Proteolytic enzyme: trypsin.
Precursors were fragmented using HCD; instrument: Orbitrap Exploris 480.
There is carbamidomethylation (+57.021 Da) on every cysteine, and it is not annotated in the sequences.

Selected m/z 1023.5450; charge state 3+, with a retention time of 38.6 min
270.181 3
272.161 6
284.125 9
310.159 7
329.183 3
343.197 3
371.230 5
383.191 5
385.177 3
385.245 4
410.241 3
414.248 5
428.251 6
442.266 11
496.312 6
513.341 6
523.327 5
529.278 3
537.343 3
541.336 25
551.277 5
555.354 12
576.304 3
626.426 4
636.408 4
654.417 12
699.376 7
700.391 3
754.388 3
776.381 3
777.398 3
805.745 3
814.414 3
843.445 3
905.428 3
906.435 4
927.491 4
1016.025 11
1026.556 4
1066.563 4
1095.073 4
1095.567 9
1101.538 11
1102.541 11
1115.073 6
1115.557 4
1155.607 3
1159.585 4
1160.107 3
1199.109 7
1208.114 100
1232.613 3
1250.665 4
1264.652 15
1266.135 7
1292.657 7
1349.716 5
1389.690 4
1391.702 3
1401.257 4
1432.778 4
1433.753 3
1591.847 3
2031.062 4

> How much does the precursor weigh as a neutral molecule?
3067.613 Da [(m/z − 1.00728) × 3].

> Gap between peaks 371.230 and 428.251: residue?
For a gap of 57.021, the match is glycine (G), with residue mass 57.021.

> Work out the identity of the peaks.
y4 414.248
y5 +D 529.278
y7 +AV 699.376
y8 +D 814.414
y9 +L 927.491
y10 +V 1026.556
y11 +E 1155.607
y12 +H 1292.657
y13 +V 1391.702
y19 2031.062
y19++ 1016.025
y20++ +T 1066.563
y21++ +G 1095.073
y22++ +E 1159.585
y23++ +P 1208.114
y24++ +L 1264.652
y26++ +GL 1349.716
b3 +AVV 270.181
b4 +T 371.230
b5 +G 428.251
b6 +L 541.336
b7 +L 654.417
y23-H2O++ 1199.109
b5-H2O 410.241
b6-H2O 523.327
b7-H2O 636.408
b28-H2O++ 1432.778
a6 513.341
a7 626.426
internal TGL 272.161
internal PEG 284.125
internal TGLL 385.245
y21++ M+1 1095.567

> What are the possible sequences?
AVVTGLLPEGTPLTEAQVHEVLDAVDRAPA - 0.99

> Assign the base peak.
What appears at m/z 1208.114 is y23++, namely the last 23 residues (PEGTPLTEAQVHEVLDAVDRAPA), charge 2+.

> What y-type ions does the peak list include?
y4, y5, y7, y8, y9, y10, y11, y12, y13, y19, y20, y21, y22, y23, y24 and y26.

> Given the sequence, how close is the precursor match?
Calc. m/z 1023.5469, error -1.9 ppm.

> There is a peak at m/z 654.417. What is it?
For m/z 654.417, the assignment is b7: the first 7 residues (AVVTGLL), charge 1+.